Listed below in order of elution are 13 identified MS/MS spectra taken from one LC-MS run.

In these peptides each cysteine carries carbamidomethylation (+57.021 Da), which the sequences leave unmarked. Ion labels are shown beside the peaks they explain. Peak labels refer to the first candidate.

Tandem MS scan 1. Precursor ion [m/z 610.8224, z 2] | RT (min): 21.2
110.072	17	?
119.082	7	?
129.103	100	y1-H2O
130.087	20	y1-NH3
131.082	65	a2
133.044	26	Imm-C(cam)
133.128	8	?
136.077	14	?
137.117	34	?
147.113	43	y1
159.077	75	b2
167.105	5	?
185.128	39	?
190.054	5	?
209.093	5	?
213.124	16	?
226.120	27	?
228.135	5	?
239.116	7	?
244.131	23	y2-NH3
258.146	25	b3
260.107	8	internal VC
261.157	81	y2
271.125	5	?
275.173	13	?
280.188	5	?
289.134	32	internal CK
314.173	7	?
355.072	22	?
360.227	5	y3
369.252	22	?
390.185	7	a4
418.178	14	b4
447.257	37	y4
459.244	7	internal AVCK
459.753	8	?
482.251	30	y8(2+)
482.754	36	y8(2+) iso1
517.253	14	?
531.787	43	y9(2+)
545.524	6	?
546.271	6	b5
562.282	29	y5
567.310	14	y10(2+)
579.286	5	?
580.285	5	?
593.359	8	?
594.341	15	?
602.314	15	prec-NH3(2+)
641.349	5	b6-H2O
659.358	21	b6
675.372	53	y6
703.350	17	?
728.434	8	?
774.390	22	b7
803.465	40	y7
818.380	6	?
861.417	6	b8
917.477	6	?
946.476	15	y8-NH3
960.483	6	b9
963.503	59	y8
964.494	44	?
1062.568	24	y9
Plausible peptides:
1. SAVCKLDSVNK	confident
Mods: only the fixed ones; Chemical formula: C50H89N15O18S; Precursor mass error: +5.9 ppm; Bonds covered: 10 of 10; Observed mass: 1219.630 Da

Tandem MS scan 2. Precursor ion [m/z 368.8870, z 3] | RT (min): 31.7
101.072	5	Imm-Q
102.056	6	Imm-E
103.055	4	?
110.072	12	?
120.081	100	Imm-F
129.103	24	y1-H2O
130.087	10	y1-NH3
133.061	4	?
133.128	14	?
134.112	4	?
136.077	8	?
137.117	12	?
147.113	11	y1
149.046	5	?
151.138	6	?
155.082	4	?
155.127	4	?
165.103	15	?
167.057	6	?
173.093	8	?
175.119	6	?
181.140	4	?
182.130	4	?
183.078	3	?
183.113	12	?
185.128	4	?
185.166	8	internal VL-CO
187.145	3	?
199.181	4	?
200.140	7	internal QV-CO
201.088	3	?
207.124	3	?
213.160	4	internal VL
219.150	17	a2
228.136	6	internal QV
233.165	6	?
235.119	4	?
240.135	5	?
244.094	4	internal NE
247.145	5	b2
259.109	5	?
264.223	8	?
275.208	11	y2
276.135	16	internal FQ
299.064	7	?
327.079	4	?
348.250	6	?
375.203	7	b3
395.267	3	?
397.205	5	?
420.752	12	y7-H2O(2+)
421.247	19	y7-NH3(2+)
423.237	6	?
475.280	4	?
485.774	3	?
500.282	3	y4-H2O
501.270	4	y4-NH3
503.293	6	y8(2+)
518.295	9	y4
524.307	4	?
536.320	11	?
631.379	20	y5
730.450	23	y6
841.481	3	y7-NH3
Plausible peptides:
1. VFQVLNEKK	confident
Mods: none; Chemical formula: C51H85N13O14; Precursor mass error: +4.8 ppm; Bonds covered: 7 of 8; Observed mass: 1103.639 Da

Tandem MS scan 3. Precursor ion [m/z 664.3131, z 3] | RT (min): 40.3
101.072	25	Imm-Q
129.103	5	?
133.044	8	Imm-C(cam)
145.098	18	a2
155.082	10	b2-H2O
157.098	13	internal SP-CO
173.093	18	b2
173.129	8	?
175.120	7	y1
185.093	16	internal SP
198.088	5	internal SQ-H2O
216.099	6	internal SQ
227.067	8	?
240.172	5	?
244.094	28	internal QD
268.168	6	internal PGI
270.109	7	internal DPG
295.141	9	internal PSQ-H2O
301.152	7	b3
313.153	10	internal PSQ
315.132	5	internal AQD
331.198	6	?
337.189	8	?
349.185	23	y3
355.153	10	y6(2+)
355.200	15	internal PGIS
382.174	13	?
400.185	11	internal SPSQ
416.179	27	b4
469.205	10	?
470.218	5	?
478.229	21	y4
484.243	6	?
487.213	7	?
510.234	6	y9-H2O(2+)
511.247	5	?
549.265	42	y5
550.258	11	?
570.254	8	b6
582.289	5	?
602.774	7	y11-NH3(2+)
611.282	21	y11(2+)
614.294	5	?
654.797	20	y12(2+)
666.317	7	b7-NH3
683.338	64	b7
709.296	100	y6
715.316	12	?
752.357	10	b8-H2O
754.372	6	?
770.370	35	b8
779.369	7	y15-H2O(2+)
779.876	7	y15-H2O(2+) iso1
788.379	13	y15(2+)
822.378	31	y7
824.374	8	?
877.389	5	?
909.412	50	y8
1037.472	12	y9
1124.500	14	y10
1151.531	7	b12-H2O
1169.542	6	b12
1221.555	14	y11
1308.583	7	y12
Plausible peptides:
1. TAQDPGISPSQSLCAESSR	confident
Mods: only the fixed ones; Chemical formula: C79H131N25O33S; Precursor mass error: +5.7 ppm; Bonds covered: 15 of 18; Observed mass: 1989.917 Da

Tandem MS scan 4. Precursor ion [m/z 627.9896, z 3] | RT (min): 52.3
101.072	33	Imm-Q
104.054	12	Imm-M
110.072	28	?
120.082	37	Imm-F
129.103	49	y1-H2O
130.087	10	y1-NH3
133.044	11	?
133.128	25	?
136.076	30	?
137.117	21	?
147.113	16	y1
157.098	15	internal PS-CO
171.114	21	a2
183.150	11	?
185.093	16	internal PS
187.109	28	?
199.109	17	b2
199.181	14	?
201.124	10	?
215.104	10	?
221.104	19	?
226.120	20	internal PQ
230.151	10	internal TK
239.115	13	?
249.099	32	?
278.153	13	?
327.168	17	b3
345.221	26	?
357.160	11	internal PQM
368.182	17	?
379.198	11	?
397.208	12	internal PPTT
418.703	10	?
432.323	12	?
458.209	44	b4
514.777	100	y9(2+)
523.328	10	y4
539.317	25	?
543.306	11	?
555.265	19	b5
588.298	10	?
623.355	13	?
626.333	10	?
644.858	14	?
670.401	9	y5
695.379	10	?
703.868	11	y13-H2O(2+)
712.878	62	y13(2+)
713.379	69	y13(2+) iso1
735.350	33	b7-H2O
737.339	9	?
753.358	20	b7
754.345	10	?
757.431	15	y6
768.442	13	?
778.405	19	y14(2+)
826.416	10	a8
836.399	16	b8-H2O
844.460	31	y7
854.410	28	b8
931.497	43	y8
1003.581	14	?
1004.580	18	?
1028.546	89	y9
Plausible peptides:
1. TPQMPPTTPSSSFFTKK	confident
Mods: none; Chemical formula: C85H132N20O26S; Precursor mass error: +6.8 ppm; Bonds covered: 12 of 16; Observed mass: 1880.947 Da

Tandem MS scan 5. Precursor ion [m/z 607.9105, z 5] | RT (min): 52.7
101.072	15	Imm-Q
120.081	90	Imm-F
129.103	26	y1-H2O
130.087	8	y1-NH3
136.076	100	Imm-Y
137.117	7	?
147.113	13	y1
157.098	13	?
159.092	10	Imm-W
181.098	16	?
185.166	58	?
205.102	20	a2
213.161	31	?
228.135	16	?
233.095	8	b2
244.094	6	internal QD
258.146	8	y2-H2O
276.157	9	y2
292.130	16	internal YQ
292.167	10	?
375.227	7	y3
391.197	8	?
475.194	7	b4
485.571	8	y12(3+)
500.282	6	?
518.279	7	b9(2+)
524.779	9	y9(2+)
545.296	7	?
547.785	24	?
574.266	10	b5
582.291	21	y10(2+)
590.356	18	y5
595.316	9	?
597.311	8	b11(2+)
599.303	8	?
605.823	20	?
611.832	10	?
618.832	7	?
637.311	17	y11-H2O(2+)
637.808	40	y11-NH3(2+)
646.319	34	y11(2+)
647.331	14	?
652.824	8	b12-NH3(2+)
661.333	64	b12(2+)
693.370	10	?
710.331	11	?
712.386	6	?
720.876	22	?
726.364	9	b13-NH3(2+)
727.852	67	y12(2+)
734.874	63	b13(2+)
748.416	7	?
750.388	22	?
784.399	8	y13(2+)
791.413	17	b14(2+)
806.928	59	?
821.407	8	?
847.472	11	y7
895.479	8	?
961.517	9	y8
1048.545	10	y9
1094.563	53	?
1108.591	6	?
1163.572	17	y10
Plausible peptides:
1. TMQNVKHPVTGQFLYQDSNWASKVEK	confident
Mods: none; Chemical formula: C135H207N37O41S; Precursor mass error: +6.3 ppm; Bonds covered: 17 of 25; Observed mass: 3034.516 Da

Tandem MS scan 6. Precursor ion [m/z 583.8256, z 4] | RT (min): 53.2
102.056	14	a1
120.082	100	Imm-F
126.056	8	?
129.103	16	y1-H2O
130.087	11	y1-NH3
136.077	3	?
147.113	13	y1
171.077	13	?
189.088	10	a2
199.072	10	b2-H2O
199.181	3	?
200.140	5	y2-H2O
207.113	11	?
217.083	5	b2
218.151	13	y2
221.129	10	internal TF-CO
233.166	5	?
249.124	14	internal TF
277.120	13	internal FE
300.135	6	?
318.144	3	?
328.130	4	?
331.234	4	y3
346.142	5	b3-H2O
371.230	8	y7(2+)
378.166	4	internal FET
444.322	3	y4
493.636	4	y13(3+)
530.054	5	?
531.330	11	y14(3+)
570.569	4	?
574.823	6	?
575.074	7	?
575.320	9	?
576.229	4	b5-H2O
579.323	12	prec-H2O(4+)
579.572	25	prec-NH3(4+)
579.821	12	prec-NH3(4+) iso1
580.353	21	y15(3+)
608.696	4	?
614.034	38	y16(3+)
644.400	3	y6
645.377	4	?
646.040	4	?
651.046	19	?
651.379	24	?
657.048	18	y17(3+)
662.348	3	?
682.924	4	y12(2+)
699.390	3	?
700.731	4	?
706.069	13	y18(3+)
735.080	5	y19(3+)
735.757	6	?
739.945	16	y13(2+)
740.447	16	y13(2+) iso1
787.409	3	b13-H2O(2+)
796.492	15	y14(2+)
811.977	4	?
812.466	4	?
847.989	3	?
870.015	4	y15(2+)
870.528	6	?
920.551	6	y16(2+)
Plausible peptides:
1. ESFETFINKRPNKPAELIAK	confident
Mods: none; Chemical formula: C106H170N28O31; Precursor mass error: +6.3 ppm; Bonds covered: 14 of 19; Observed mass: 2331.273 Da

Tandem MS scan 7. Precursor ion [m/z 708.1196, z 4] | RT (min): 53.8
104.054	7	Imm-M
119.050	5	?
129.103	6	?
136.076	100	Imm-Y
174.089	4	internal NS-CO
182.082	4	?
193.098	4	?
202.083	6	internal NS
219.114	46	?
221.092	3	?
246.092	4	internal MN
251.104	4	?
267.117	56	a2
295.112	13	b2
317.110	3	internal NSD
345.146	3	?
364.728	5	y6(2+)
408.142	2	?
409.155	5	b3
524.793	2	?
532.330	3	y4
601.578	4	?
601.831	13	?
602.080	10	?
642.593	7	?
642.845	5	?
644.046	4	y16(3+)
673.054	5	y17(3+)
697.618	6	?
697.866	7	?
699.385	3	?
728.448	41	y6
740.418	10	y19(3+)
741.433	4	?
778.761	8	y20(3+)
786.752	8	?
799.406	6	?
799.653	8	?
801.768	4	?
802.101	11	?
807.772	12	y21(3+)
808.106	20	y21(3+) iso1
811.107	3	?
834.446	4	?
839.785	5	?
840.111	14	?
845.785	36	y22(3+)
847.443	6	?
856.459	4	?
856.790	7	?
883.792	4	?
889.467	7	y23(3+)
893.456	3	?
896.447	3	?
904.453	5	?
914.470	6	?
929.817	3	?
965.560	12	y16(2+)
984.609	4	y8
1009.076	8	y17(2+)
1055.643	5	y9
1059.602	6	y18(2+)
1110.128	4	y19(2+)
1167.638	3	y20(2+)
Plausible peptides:
1. YMNSDTTSPELREHLAQKPVFLPR	confident
Mods: none; Chemical formula: C125H197N35O38S; Precursor mass error: +7.5 ppm; Bonds covered: 12 of 23; Observed mass: 2828.449 Da

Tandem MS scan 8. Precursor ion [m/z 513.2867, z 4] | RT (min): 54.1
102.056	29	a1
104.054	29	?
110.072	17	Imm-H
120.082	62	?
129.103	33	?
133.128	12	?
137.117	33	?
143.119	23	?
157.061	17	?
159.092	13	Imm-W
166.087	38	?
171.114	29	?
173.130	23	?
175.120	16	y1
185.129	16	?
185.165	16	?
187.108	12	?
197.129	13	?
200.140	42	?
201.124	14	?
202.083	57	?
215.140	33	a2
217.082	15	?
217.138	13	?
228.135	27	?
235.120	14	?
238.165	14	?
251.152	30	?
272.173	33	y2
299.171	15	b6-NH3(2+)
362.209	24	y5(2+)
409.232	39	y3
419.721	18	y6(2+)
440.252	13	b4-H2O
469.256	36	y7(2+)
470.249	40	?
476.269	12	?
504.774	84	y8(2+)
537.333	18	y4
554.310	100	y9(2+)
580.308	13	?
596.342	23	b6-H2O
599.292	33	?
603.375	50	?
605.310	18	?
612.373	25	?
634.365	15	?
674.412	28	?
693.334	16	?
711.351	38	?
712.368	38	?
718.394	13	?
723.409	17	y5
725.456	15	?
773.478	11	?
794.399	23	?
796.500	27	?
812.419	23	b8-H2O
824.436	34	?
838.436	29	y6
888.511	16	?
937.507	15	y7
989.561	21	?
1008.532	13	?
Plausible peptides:
1. ELSKGVESIVAVDWKHPR	confident
Mods: none; Chemical formula: C92H148N26O27; Precursor mass error: +8.3 ppm; Bonds covered: 9 of 17; Observed mass: 2049.118 Da

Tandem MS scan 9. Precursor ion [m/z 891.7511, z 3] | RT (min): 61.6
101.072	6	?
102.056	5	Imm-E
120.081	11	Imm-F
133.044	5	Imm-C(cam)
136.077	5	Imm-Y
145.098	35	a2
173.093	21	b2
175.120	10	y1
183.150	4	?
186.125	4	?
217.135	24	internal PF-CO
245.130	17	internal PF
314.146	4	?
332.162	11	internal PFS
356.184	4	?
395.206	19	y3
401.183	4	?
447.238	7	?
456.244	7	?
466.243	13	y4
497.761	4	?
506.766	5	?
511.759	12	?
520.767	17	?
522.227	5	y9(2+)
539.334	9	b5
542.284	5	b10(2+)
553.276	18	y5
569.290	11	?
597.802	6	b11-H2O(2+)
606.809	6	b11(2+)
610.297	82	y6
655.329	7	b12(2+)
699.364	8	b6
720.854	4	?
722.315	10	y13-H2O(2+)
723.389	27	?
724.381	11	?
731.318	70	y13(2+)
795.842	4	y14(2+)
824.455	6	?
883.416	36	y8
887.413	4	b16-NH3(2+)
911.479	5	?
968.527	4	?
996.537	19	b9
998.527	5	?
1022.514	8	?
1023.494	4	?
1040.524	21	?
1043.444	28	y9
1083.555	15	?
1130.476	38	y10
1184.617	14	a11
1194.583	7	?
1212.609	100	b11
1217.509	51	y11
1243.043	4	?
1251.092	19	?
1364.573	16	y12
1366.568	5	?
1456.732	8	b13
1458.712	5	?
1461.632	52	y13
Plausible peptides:
1. TAPLRCPSLSEPFSSCCIGSAGYR	confident
Mods: only the fixed ones; Chemical formula: C112H177N33O37S3; Precursor mass error: +6.3 ppm; Bonds covered: 16 of 23; Observed mass: 2672.231 Da

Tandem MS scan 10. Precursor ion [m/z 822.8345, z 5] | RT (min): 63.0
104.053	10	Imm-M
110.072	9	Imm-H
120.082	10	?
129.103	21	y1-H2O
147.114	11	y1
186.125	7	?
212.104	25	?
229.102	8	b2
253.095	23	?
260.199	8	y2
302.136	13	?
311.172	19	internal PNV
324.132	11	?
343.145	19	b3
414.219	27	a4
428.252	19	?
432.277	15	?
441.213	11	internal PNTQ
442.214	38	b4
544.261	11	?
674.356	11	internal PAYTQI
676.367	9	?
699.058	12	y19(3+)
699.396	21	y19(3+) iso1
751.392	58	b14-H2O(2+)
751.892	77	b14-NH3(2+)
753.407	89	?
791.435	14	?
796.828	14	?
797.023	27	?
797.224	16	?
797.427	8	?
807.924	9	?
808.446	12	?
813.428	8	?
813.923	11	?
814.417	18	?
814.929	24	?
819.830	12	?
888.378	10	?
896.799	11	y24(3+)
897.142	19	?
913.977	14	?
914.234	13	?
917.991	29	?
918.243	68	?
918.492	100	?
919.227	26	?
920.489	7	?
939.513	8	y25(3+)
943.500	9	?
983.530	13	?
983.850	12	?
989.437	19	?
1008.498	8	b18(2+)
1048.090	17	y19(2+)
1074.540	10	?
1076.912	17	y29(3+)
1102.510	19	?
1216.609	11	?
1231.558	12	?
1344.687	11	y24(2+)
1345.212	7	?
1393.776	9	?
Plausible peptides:
1. MPNVPNTQPAIMKPTEEHPAYTQIAKEHALAQAELLK	probable
Mods: none; Chemical formula: C182H293N49O55S2; Precursor mass error: +6.9 ppm; Bonds covered: 9 of 36; Observed mass: 4109.136 Da

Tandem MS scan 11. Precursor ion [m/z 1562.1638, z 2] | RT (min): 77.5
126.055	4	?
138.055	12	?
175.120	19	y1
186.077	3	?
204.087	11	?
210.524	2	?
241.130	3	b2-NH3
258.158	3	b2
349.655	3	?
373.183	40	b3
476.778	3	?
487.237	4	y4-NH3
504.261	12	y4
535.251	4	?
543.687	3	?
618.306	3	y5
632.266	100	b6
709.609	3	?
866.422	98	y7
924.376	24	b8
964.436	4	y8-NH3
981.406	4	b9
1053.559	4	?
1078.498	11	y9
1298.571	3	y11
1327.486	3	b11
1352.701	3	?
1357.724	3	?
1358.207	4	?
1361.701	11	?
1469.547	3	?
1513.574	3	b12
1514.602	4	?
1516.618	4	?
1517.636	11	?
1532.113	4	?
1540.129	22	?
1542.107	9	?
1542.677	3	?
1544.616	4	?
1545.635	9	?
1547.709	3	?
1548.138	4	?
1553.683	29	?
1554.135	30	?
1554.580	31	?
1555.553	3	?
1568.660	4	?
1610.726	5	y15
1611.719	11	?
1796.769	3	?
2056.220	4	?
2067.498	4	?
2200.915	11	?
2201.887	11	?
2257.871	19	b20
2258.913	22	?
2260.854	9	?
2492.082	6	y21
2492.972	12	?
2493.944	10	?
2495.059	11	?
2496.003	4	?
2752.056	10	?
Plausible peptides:
1. TRDGSDYEGWCWPGSAGYPDFTNPTMR	confident
Mods: only the fixed ones; Chemical formula: C136H187N37O45S2; Precursor mass error: +6.6 ppm; Bonds covered: 13 of 26; Observed mass: 3122.313 Da

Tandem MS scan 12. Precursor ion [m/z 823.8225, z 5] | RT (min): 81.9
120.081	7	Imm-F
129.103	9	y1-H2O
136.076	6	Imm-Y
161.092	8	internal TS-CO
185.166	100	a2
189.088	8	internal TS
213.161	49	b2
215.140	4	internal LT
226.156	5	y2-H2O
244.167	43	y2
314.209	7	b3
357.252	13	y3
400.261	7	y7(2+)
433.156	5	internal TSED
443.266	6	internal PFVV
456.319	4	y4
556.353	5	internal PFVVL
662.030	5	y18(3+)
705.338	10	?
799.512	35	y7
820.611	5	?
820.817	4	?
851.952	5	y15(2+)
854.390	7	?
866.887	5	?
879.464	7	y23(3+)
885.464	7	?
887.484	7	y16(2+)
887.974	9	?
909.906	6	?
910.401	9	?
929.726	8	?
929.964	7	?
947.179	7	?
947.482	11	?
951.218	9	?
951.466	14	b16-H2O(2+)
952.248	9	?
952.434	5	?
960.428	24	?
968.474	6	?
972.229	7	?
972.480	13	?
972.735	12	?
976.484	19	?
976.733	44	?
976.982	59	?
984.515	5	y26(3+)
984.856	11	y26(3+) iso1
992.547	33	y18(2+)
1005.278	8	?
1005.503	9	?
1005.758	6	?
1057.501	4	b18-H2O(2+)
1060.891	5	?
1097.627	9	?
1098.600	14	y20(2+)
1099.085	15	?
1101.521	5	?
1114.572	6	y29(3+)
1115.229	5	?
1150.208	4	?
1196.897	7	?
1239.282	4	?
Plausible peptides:
1. VLTSEDEYNLLSDRHFPDPLASSEKENTQPFVVLPK	probable
Mods: none; Chemical formula: C184H284N46O61; Precursor mass error: +5.5 ppm; Bonds covered: 13 of 35; Observed mass: 4114.076 Da

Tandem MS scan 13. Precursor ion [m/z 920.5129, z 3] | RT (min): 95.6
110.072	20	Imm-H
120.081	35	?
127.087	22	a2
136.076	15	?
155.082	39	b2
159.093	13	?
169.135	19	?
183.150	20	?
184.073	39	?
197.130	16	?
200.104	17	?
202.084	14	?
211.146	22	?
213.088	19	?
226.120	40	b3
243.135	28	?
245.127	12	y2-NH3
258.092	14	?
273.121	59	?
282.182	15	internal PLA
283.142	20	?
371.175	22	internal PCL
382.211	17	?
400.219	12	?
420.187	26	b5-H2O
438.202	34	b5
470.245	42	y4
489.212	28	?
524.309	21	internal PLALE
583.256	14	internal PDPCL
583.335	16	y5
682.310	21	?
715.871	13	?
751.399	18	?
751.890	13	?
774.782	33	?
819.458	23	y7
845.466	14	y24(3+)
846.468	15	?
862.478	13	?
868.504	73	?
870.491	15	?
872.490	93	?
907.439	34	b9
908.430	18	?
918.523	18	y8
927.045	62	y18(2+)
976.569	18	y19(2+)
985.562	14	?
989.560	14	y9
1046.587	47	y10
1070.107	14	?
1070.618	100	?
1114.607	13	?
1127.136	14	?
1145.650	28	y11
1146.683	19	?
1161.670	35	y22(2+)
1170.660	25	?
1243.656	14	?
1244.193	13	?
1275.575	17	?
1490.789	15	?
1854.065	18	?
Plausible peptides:
1. GPAPDPCLVPLALEALVGAVHVLHASR	probable
Mods: only the fixed ones; Chemical formula: C124H203N35O34S; Precursor mass error: +7.8 ppm; Bonds covered: 12 of 26; Observed mass: 2758.517 Da

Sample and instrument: The sample was sourced from Homo sapiens. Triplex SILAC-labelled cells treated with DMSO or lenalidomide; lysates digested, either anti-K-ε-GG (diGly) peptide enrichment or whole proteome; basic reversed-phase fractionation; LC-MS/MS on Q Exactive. Experimental condition: extract: whole proteome; method: triplex SILAC (light/medium/heavy), basic reversed-phase fractionation, Q Exactive; silac mix: light DMSO, medium lenalidomide 1 uM, heavy lenalidomide 10 uM; fraction: 14. The peptides come from proteins digested with trypsin. Fragmentation by HCD.